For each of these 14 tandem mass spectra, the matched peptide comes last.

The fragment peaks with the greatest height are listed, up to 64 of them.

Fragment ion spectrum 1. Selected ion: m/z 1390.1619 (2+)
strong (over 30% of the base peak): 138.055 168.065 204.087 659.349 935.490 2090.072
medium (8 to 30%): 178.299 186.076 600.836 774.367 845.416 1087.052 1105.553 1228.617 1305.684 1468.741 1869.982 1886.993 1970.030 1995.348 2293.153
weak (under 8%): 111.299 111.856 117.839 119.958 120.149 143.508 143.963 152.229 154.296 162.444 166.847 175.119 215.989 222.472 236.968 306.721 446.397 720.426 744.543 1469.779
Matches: {"[TMTpro]-N[Glycan:HexNAc2Hex3]YSIFLADINQER": "90%"}
Modifications: a TMTpro tag on the N-terminus and an N-glycan of composition HexNAc2Hex3 on N1
Matched intensity: 64%
Organism: Mus musculus
Explained peaks: 175.119: y(1) +R, 659.349: y(5), 774.367: y(6) +D, 845.416: y(7) +A, 1105.553: y(9) +FL, 1305.684: y(11) +SI, 1468.741: y(12) +Y, 138.055: HexNAc fragment oxonium, 168.065: HexNAc-2H2O oxonium, 186.076: HexNAc-H2O oxonium, 204.087: HexNAc oxonium, 1886.993: Y0, 2090.072: Y1, 2293.153: Y2

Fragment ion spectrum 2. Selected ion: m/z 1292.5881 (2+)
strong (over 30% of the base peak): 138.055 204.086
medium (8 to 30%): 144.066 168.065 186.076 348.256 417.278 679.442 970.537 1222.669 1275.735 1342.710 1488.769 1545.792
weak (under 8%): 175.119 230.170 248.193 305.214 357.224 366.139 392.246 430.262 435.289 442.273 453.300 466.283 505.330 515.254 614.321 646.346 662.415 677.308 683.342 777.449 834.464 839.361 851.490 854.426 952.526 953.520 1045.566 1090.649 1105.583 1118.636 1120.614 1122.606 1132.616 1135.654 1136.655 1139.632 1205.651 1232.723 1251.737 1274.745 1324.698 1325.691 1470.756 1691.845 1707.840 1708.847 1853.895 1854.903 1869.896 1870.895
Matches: {"[TMTpro]-SLSN[Glycan:HexNAc4Hex3Fuc1]STAR": "90%"}
Modifications: a TMTpro tag on the N-terminus and an N-glycan of composition HexNAc4Hex3Fuc1 on N4
Matched intensity: 60%
Organism: Mus musculus
Explained peaks: 175.119: y(1) +R, 392.246: b(1) +[TMTpro]-S, 505.330: b(2) +L, 138.055: HexNAc fragment oxonium, 144.066: HexNAc fragment oxonium, 168.065: HexNAc-2H2O oxonium, 186.076: HexNAc-H2O oxonium, 204.086: HexNAc oxonium, 366.139: HexHexNAc oxonium, 854.426: Y3^2, 1139.632: Y0, 1342.710: Y1, 1488.769: Y1+Fuc, 1545.792: Y2, 1691.845: Y2+Fuc, 1707.840: Y3, 1869.896: Y4, 305.214: cleaved tag, 1708.847: Y3+i, 1870.895: Y4+i

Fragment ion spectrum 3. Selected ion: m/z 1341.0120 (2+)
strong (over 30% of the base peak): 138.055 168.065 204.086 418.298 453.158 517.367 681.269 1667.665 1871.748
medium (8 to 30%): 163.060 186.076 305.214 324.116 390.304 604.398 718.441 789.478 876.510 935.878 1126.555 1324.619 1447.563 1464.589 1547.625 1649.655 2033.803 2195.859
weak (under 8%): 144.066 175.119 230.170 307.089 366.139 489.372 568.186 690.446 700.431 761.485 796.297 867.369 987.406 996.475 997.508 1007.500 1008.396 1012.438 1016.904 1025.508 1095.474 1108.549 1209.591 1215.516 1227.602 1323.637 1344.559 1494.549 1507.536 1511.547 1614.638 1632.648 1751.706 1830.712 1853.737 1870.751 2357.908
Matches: {"[+304.2071]-N[+1216.4229]C[+45.9877]TDIDEC[+45.9877]R": "90%"}
Explained peaks: 175.119: y(1) +R, 324.116: y(2) +C[+45.9877], 453.158: y(3) +E, 568.186: y(4) +D, 681.269: y(5) +I, 796.297: y(6) +D, 1012.438: b(6), 307.089: y(2)-NH3, 138.055: HexNAc fragment oxonium, 144.066: HexNAc fragment oxonium, 168.065: HexNAc-2H2O oxonium, 186.076: HexNAc-H2O oxonium, 204.086: HexNAc oxonium, 366.139: HexHexNAc oxonium, 935.878: Y2^2, 1016.904: Y3^2, 1464.589: Y0, 1667.665: Y1, 1870.751: Y2, 305.214: cleaved tag

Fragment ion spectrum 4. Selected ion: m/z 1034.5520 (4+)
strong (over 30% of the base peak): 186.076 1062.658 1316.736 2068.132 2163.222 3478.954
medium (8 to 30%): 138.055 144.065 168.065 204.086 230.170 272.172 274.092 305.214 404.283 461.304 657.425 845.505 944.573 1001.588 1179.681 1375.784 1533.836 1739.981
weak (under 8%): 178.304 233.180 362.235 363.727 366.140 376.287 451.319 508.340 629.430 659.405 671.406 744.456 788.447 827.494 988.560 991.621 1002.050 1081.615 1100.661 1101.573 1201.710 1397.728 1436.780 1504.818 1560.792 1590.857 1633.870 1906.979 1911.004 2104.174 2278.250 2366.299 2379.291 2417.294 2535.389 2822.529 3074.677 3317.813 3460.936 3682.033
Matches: {"[TMTpro]-VGPVSTVGVTDPK[TMTpro]EEPTDASSLK[TMTpro]PR, carrying O-linked sugar of composition HexNAc1Hex1NeuAc1 (+656.228 Da) at an undetermined site": "90%"}
Explained peaks: 272.172: y(2) +PR, 991.621: y(6), 1062.658: y(7) +A, 1375.784: y(10) +PTD, 1504.818: y(11) +E, 1633.870: y(12) +E, 2163.222: y(14) +PK[TMTpro], 2278.250: y(15) +D, 2379.291: y(16) +T, 2535.389: y(18) +GV, 2822.529: y(21) +STV, 404.283: b(1) +[TMTpro]-V, 461.304: b(2) +G, 657.425: b(4) +PV, 744.456: b(5) +S, 845.505: b(6) +T, 944.573: b(7) +V, 1001.588: b(8) +G, 1100.661: b(9) +V, 1201.710: b(10) +T, 1316.736: b(11) +D, 2104.174: b(15), 2417.294: b(18) +PTD, 827.494: b(6)-H2O, 376.287: a(1), 629.430: a(4), 138.055: HexNAc fragment oxonium, 144.065: HexNAc fragment oxonium, 168.065: HexNAc-2H2O oxonium, 186.076: HexNAc-H2O oxonium, 204.086: HexNAc oxonium, 274.092: NeuAc-H2O oxonium, 366.140: HexHexNAc oxonium, 1739.981: Y0^2, 3478.954: Y0, 3682.033: Y1, 659.405: internal-PK[TMTpro]E, 788.447: internal-PK[TMTpro]EE, 305.214: cleaved tag

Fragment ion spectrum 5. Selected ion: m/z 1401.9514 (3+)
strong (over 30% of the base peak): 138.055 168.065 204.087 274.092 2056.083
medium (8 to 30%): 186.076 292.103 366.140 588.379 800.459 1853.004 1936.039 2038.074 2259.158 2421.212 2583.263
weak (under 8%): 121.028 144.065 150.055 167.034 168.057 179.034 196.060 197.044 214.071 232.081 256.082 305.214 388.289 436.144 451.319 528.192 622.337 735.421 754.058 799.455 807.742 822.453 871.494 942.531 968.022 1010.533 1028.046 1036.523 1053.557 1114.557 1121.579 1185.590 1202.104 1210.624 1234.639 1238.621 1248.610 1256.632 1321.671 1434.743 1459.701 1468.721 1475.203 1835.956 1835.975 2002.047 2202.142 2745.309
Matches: {"[TMTpro]-N[Glycan:HexNAc4Hex5Fuc1NeuAc2]LSYEAAPDHK[TMTpro]": "90%"}
Modifications: a TMTpro tag on the N-terminus, an N-glycan of composition HexNAc4Hex5Fuc1NeuAc2 on N1 and a TMTpro tag on K11
Matched intensity: 82%
Organism: Mus musculus
Explained peaks: 451.319: y(1) +K[TMTpro], 588.379: y(2) +H, 800.459: y(4) +PD, 871.494: y(5) +A, 942.531: y(6) +A, 1234.639: y(8) +YE, 1321.671: y(9) +S, 1434.743: y(10) +L, 1053.557: b(7), 1036.523: b(7)-NH3, 1248.610: b(9)-NH3, 138.055: HexNAc fragment oxonium, 144.065: HexNAc fragment oxonium, 168.065: HexNAc-2H2O oxonium, 186.076: HexNAc-H2O oxonium, 204.087: HexNAc oxonium, 274.092: NeuAc-H2O oxonium, 292.103: NeuAc oxonium, 366.140: HexHexNAc oxonium, 528.192: Hex2HexNAc oxonium, 807.742: Y3^3, 1853.004: Y0, 2056.083: Y1, 2202.142: Y1+Fuc, 2259.158: Y2, 2421.212: Y3, 2583.263: Y4, 2745.309: Y5, 305.214: cleaved tag

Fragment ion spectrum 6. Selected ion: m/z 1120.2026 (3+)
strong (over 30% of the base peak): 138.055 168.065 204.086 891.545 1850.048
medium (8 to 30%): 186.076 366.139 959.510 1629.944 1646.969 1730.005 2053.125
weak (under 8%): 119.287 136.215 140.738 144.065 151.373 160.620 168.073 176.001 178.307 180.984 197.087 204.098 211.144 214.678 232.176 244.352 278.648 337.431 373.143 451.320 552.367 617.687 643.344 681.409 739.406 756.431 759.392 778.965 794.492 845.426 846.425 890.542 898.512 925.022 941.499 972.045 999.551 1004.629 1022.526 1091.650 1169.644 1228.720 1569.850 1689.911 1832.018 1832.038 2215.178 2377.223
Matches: {"[TMTpro]-NHSIPLETK[TMTpro] with an N-glycan of about 1712 Da, composition not settled": "90%"}
Explained peaks: 451.320: y(1) +K[TMTpro], 552.367: y(2) +T, 681.409: y(3) +E, 794.492: y(4) +L, 891.545: y(5) +P, 1004.629: y(6) +I, 1228.720: y(8) +HS, 643.344: b(3) +[TMTpro]-NHS, 756.431: b(4) +I, 739.406: b(4)-NH3, 138.055: HexNAc fragment oxonium, 144.065: HexNAc fragment oxonium, 168.065: HexNAc-2H2O oxonium, 186.076: HexNAc-H2O oxonium, 204.086: HexNAc oxonium, 366.139: HexHexNAc oxonium, 1646.969: Y0, 1850.048: Y1, 2053.125: Y2, 2215.178: Y3, 2377.223: Y4, 211.144: internal-IP

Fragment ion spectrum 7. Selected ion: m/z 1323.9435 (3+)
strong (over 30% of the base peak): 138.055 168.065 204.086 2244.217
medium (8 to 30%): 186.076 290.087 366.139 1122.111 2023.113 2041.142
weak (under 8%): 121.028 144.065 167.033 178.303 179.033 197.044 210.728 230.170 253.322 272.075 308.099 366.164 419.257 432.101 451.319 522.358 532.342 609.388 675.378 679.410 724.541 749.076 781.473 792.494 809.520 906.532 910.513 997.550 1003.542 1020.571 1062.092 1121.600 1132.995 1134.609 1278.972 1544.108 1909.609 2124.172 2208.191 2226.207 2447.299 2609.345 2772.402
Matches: {"[TMTpro]-NLFLN[Glycan:HexNAc4Hex5NeuGc1]HSETASAK[TMTpro]": "90%"}
Modifications: a TMTpro tag on the N-terminus, an N-glycan of composition HexNAc4Hex5NeuGc1 on N5 and a TMTpro tag on K13
Matched intensity: 72%
Organism: Mus musculus
Explained peaks: 451.319: y(1) +K[TMTpro], 522.358: y(2) +A, 609.388: y(3) +S, 781.473: y(5) +TA, 910.513: y(6) +E, 997.550: y(7) +S, 1134.609: y(8) +H, 419.257: b(1) +[TMTpro]-N, 532.342: b(2) +L, 679.410: b(3) +F, 792.494: b(4) +L, 906.532: b(5) +N, 138.055: HexNAc fragment oxonium, 144.065: HexNAc fragment oxonium, 168.065: HexNAc-2H2O oxonium, 186.076: HexNAc-H2O oxonium, 204.086: HexNAc oxonium, 290.087: NeuGc-H2O oxonium, 308.099: NeuGc oxonium, 366.139: HexHexNAc oxonium, 1020.571: Y0^2, 1122.111: Y1^2

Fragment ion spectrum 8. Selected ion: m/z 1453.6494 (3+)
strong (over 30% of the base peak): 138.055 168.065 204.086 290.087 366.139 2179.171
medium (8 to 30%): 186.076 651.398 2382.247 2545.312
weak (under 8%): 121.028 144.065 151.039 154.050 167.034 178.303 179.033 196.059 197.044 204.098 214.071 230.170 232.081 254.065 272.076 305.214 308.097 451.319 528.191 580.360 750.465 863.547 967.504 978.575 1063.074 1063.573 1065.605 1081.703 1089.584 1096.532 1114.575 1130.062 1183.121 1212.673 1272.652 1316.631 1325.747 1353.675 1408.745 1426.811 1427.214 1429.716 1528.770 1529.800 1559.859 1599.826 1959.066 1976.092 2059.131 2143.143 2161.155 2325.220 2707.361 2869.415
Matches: {"[TMTpro]-N[Glycan:HexNAc4Hex5Fuc1NeuGc2]MTLFSDLVAEK[TMTpro]": "90%"}
Modifications: a TMTpro tag on the N-terminus, an N-glycan of composition HexNAc4Hex5Fuc1NeuGc2 on N1 and a TMTpro tag on K12
Matched intensity: 81%
Organism: Mus musculus
Explained peaks: 451.319: y(1) +K[TMTpro], 580.360: y(2) +E, 651.398: y(3) +A, 750.465: y(4) +V, 863.547: y(5) +L, 978.575: y(6) +D, 1065.605: y(7) +S, 1212.673: y(8) +F, 1325.747: y(9) +L, 1426.811: y(10) +T, 1096.532: b(7)-NH3, 138.055: HexNAc fragment oxonium, 144.065: HexNAc fragment oxonium, 168.065: HexNAc-2H2O oxonium, 186.076: HexNAc-H2O oxonium, 204.086: HexNAc oxonium, 290.087: NeuGc-H2O oxonium, 308.097: NeuGc oxonium, 366.139: HexHexNAc oxonium, 528.191: Hex2HexNAc oxonium, 1272.652: Y3^2, 1353.675: Y4^2, 1976.092: Y0, 2179.171: Y1, 2325.220: Y1+Fuc, 2382.247: Y2, 305.214: cleaved tag

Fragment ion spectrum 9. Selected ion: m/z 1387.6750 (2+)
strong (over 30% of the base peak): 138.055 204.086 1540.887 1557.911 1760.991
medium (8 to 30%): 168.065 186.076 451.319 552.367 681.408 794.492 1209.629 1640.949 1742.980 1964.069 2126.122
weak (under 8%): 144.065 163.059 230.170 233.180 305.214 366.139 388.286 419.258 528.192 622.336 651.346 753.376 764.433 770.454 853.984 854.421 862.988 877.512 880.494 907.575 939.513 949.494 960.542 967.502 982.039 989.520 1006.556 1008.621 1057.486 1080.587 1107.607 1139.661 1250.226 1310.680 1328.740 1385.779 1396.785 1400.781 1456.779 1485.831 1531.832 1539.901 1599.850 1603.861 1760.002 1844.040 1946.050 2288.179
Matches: {"[TMTpro]-N[Glycan:HexNAc2Hex5]MTILETK[TMTpro]": "90%"}
Modifications: a TMTpro tag on the N-terminus, an N-glycan of composition HexNAc2Hex5 on N1 and a TMTpro tag on K8
Matched intensity: 71%
Organism: Mus musculus
Explained peaks: 451.319: y(1) +K[TMTpro], 552.367: y(2) +T, 681.408: y(3) +E, 794.492: y(4) +L, 907.575: y(5) +I, 1008.621: y(6) +T, 1139.661: y(7) +M, 419.258: b(1) +[TMTpro]-N, 651.346: b(3) +MT, 764.433: b(4) +I, 877.512: b(5) +L, 1006.556: b(6) +E, 1107.607: b(7) +T, 989.520: b(6)-NH3, 138.055: HexNAc fragment oxonium, 144.065: HexNAc fragment oxonium, 168.065: HexNAc-2H2O oxonium, 186.076: HexNAc-H2O oxonium, 204.086: HexNAc oxonium, 366.139: HexHexNAc oxonium, 528.192: Hex2HexNAc oxonium, 1557.911: Y0, 1760.991: Y1, 1964.069: Y2, 2126.122: Y3, 2288.179: Y4, 305.214: cleaved tag

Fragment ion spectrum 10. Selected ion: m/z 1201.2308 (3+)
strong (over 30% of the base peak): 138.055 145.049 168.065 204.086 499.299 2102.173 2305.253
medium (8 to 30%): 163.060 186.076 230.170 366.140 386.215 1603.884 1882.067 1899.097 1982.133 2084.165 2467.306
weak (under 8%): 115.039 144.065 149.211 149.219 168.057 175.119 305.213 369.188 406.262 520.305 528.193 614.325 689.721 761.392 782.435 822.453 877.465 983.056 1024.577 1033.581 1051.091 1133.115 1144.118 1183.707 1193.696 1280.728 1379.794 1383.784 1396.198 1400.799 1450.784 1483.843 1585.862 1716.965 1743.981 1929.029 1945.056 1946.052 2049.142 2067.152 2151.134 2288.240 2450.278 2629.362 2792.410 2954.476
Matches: {"[TMTpro]-TN[Glycan:HexNAc2Hex8]VSK[TMTpro]FDLPNR": "90%"}
Modifications: a TMTpro tag on the N-terminus, an N-glycan of composition HexNAc2Hex8 on N2 and a TMTpro tag on K5
Matched intensity: 69%
Organism: Mus musculus
Explained peaks: 175.119: y(1) +R, 386.215: y(3) +PN, 499.299: y(4) +L, 614.325: y(5) +D, 761.392: y(6) +F, 1193.696: y(7) +K[TMTpro], 1280.728: y(8) +S, 1379.794: y(9) +V, 406.262: b(1) +[TMTpro]-T, 520.305: b(2) +N, 1400.799: b(7), 369.188: y(3)-NH3, 1383.784: b(7)-NH3, 138.055: HexNAc fragment oxonium, 144.065: HexNAc fragment oxonium, 168.065: HexNAc-2H2O oxonium, 186.076: HexNAc-H2O oxonium, 204.086: HexNAc oxonium, 366.140: HexHexNAc oxonium, 528.193: Hex2HexNAc oxonium, 1396.198: Y5^2, 1899.097: Y0, 2102.173: Y1, 2305.253: Y2, 2467.306: Y3, 2629.362: Y4, 782.435: internal-SK[TMTpro]FD, 305.213: cleaved tag

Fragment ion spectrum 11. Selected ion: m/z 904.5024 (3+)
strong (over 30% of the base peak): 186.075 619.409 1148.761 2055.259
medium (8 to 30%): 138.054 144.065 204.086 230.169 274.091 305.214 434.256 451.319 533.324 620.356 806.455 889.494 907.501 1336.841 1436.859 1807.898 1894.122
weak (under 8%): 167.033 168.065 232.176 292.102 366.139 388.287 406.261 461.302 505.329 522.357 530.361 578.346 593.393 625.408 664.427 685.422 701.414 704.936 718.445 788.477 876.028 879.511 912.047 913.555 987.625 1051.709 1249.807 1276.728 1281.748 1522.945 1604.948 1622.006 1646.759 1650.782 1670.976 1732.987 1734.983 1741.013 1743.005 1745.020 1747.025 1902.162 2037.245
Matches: {"[TMTpro]-EVSVSTPK[TMTpro]PAK[TMTpro] + O-linked sugar of composition HexNAc1Hex1NeuAc1 (+656.228 Da) (site open)": "90%"}
Explained peaks: 451.319: y(1) +K[TMTpro], 522.357: y(2) +A, 619.409: y(3) +P, 1051.709: y(4) +K[TMTpro], 1148.761: y(5) +P, 1249.807: y(6) +T, 625.408: y(6)^2, 1336.841: y(7) +S, 1522.945: y(9) +SV, 1622.006: y(10) +V, 434.256: b(1) +[TMTpro]-E, 533.324: b(2) +V, 620.356: b(3) +S, 806.455: b(5) +VS, 907.501: b(6) +T, 1436.859: b(8) +PK[TMTpro], 1604.948: b(10) +PA, 701.414: b(4)-H2O, 889.494: b(6)-H2O, 406.261: a(1), 505.329: a(2), 879.511: a(6), 138.054: HexNAc fragment oxonium, 144.065: HexNAc fragment oxonium, 168.065: HexNAc-2H2O oxonium, 186.075: HexNAc-H2O oxonium, 204.086: HexNAc oxonium, 274.091: NeuAc-H2O oxonium, 292.102: NeuAc oxonium, 366.139: HexHexNAc oxonium, 2055.259: Y0, 530.361: internal-PK[TMTpro], 718.445: internal-STPK[TMTpro], 305.214: cleaved tag

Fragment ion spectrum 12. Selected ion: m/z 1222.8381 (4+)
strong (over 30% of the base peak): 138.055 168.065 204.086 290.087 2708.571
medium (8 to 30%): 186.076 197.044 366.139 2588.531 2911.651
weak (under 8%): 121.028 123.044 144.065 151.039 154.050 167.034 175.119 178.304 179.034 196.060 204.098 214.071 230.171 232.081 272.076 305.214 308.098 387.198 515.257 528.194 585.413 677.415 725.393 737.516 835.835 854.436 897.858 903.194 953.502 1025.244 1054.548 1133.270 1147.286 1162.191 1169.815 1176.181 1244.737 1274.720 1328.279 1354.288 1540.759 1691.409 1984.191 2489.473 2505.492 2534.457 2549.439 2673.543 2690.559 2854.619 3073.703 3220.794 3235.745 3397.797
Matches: {"[TMTpro]-K[TMTpro]K[TMTpro]PN[Glycan:HexNAc4Hex5Fuc1NeuGc2]ATVEPIQPDR": "90%"}
Modifications: a TMTpro tag on the N-terminus, a TMTpro tag on K1, a TMTpro tag on K2 and an N-glycan of composition HexNAc4Hex5Fuc1NeuGc2 on N4
Matched intensity: 83%
Organism: Mus musculus
Explained peaks: 175.119: y(1) +R, 387.198: y(3) +PD, 515.257: y(4) +Q, 725.393: y(6) +PI, 854.436: y(7) +E, 953.502: y(8) +V, 1054.548: y(9) +T, 737.516: b(1) +[TMTpro]-K[TMTpro], 1169.815: b(2) +K[TMTpro], 585.413: b(2)^2, 138.055: HexNAc fragment oxonium, 144.065: HexNAc fragment oxonium, 168.065: HexNAc-2H2O oxonium, 186.076: HexNAc-H2O oxonium, 204.086: HexNAc oxonium, 290.087: NeuGc-H2O oxonium, 308.098: NeuGc oxonium, 366.139: HexHexNAc oxonium, 528.194: Hex2HexNAc oxonium, 835.835: Y0^3, 1025.244: Y3^3, 1133.270: Y5^3, 2505.492: Y0, 2708.571: Y1, 2854.619: Y1+Fuc, 2911.651: Y2, 3073.703: Y3, 3235.745: Y4, 3397.797: Y5, 305.214: cleaved tag

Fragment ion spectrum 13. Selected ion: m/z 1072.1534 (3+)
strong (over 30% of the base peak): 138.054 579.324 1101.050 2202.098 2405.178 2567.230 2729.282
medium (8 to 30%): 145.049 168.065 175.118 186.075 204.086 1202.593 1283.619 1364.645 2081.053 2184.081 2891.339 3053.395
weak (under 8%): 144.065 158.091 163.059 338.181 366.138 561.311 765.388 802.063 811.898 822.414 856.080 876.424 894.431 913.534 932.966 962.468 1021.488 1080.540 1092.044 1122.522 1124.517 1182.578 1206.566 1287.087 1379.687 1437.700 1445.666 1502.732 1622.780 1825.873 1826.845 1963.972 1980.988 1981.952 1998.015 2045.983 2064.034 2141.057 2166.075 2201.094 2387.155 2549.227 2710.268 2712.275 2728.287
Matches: {"[TMTpro]-AN[Glycan:HexNAc2Hex5]ESRLEEADQLYR": "90%"}
Modifications: a TMTpro tag on the N-terminus and an N-glycan of composition HexNAc2Hex5 on N2
Matched intensity: 41%
Organism: Mus musculus
Explained peaks: 175.118: y(1) +R, 338.181: y(2) +Y, 579.324: y(4) +QL, 765.388: y(6) +AD, 894.431: y(7) +E, 1379.687: y(11), 1622.780: y(13) +NE, 811.898: y(13)^2, 158.091: y(1)-NH3, 561.311: y(4)-H2O, 876.424: y(7)-H2O, 822.414: b(12)-NH3^2, 138.054: HexNAc fragment oxonium, 144.065: HexNAc fragment oxonium, 168.065: HexNAc-2H2O oxonium, 186.075: HexNAc-H2O oxonium, 204.086: HexNAc oxonium, 366.138: HexHexNAc oxonium, 802.063: Y2^3, 856.080: Y3^3, 1101.050: Y1^2, 1202.593: Y2^2, 1283.619: Y3^2, 1364.645: Y4^2, 1445.666: Y5^2, 1998.015: Y0, 2201.094: Y1, 2728.287: Y4

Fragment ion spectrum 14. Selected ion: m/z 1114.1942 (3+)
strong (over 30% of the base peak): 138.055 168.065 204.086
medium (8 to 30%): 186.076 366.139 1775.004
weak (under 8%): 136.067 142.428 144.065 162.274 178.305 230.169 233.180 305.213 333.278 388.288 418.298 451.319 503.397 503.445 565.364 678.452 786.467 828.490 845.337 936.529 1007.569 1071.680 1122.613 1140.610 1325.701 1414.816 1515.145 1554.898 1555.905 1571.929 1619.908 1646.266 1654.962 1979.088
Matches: {"[TMTpro]-LFIEEANK[TMTpro] with an N-glycan of about 1769 Da, composition not settled": "90%"}
Explained peaks: 451.319: y(1) +K[TMTpro], 418.298: b(1) +[TMTpro]-L, 565.364: b(2) +F, 678.452: b(3) +I, 936.529: b(5) +EE, 1007.569: b(6) +A, 138.055: HexNAc fragment oxonium, 144.065: HexNAc fragment oxonium, 168.065: HexNAc-2H2O oxonium, 186.076: HexNAc-H2O oxonium, 204.086: HexNAc oxonium, 366.139: HexHexNAc oxonium, 786.467: Y0^2, 1571.929: Y0, 1775.004: Y1, 305.213: cleaved tag

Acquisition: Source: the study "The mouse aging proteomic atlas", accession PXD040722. The sample was obtained from Mus musculus. The sample was digested using trypsin. The mass spectrometer was Orbitrap Fusion Lumos.